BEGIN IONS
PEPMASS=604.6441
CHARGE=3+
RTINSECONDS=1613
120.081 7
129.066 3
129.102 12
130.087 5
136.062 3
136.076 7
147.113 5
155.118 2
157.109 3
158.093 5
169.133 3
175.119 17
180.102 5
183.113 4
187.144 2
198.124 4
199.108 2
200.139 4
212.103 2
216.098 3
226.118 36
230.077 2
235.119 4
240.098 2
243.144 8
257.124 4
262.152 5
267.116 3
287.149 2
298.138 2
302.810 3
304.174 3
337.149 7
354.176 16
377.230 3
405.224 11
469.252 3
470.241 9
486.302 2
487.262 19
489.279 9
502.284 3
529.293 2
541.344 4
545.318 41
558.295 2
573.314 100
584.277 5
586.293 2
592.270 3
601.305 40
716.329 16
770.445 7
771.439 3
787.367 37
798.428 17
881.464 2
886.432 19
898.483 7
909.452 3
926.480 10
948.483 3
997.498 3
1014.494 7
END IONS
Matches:
* RFTPAPQQVADNPQSR - 0.99
Theoretical neutral mass: 1810.9074 Da
Error: +1.7 ppm
Intensity explained: 78%
Backbone bonds with an ion: 11 of 15
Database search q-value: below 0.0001
Source protein: Hydrogenase maturation factor (hypD, B4F2X5)
Observed mass: 1810.910 Da
Residues whose order the peaks leave open: R1-F2, P4-A5, P6-Q7, P13-Q14
Assigned peaks: 175.119 [y1], 262.152 [y2], 487.262 [y4], 601.305 [y5], 716.329 [y6], 787.367 [y7], 886.432 [y8], 1014.494 [y9], 304.174 [b2], 405.224 [b3], 573.314 [b5], 798.428 [b7], 926.480 [b8], 157.109 [y1-H2O], 158.093 [y1-NH3], 469.252 [y4-H2O], 470.241 [y4-NH3], 584.277 [y5-NH3], 287.149 [b2-NH3], 909.452 [b8-NH3], 377.230 [a3], 545.318 [a5], 898.483 [a8], 198.124 [internal-PQ-CO], 199.108 [internal-TP], 212.103 [internal-NP], 216.098 [internal-QS], 226.118 [internal-PQ], 230.077 [internal-DN], 257.124 [internal-QQ], 354.176 [internal-PQQ], 120.081 [imm F]

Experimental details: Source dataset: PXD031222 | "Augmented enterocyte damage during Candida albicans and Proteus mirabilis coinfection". The study covers Candida albicans and Proteus mirabilis HI4320. Recorded for this sample: strain: HI4320; medium: KBM cell culture medium; treatment: none (unconditioned medium); time: 5 h. Proteins were subjected to digestion with trypsin. Data were collected on Q Exactive HF.